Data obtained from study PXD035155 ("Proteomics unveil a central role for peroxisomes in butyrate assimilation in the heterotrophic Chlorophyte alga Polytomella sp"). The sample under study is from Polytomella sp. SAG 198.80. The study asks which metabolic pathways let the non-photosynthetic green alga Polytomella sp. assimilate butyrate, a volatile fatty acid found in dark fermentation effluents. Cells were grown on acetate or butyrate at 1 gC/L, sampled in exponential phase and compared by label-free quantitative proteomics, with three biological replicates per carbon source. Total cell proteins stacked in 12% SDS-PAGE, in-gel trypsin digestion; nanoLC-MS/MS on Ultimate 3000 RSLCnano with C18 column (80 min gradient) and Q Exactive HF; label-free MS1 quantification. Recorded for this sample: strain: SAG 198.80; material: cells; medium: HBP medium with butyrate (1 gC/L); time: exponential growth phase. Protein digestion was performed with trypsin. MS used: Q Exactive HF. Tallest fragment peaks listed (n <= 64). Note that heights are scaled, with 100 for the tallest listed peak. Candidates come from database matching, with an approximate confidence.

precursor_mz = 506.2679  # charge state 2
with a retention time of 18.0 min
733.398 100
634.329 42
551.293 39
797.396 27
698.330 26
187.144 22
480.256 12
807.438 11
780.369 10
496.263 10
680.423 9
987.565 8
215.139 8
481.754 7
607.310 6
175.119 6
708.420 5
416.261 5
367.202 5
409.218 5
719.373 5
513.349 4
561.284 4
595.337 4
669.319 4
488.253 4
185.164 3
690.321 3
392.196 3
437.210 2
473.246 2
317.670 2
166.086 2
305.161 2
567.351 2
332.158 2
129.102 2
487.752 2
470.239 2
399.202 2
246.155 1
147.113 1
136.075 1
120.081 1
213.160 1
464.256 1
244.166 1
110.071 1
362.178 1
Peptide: TIVM[+15.9949]AASFR (99%)
Mods: oxidation on M4
Molecular formula: C44H74N12O13S
Calculated monoisotopic mass: 1010.5219 Da
Precursor mass error: -0.6 ppm
Matched intensity: 72%
Stretches of unproven order: T1-I2, S7-F8
Annotation:
120.081: imm F
175.119: y1+
187.144: a2+
215.139: b2+
305.161: y2-NH3+
367.202: y7-CH4SO++
392.196: y3-NH3+
399.202: y7++
409.218: y3+
480.256: y4+
551.293: y5+
634.329: y6-CH4SO+
698.330: y6+
733.398: y7-CH4SO+
780.369: y7-NH3+
797.396: y7+